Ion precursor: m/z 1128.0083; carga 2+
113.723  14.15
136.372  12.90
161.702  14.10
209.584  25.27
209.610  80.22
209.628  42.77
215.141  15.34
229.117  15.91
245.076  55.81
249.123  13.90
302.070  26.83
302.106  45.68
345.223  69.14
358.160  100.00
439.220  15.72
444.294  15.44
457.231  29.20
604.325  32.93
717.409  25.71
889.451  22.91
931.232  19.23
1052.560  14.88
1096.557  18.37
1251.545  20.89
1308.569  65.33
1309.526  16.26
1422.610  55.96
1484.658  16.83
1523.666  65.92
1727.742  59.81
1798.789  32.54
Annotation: 345.22 (y3 +GLR) | 444.29 (y4 +V) | 604.33 (y5 +C(+57.02)) | 717.41 (y6 +L) | 889.45 (y8 +GD) | 1308.57 (y12) | 1422.61 (y13 +N) | 1523.67 (y14 +T) | 1727.74 (y16 +GF) | 1798.79 (y17 +A) | 245.08 (b2 +ED) | 358.16 (b3 +L) | 457.23 (b4 +V) | 1251.55 (b12) | 439.22 (b4-H2O) | 229.12 (internal DL) | 249.12 (internal FT)
Ranked matches: {"EDLVAGFTNGSC(+57.02)DGDLC(+57.02)VGLR": "99%"}
Modifications: carbamidomethylation on C12 and carbamidomethylation on C17
Monoisotopic mass: 2253.9994 Da
Precursor mass error: +1.2 ppm
Backbone bonds with an ion: 13 of 20
Precursor neutral mass: 2254.002 Da
Order not shown by the fragments: E1-D2, G6-F7, G10-C12, G14-D15, G19-R21

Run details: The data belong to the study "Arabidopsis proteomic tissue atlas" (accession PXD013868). Taxon: Arabidopsis thaliana. Sample details: strain: Columbia-0; genotype: wild type. Protease used: trypsin. Spectra were acquired by HCD fragmentation; the instrument was Q Exactive HF.